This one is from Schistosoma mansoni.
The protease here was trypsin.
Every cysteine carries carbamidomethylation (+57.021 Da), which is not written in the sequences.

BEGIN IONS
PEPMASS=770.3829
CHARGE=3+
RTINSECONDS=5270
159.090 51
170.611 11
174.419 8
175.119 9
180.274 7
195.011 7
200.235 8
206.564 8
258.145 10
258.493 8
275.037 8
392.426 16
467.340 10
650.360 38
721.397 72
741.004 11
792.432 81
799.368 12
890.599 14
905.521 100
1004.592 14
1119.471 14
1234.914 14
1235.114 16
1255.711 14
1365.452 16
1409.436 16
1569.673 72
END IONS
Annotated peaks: y_1 +R at 175.119; y_5 at 650.360; y_6 +A at 721.397; y_7 +A at 792.432; y_8 +L at 905.521; y_9 +V at 1004.592; b_3 +SGL at 258.145; b_12 at 1119.471; W immonium at 159.090
Rank 1: SGLSEDSGSGLEWVLAAVNYVR, fairly confident, 90%
PTMs: none; Chemical formula: C101H157N27O35; Mass error: -2.9 ppm; Observed mass: 2308.127 Da; Order taken from the database: S1-L3, S4-E12, V18-V21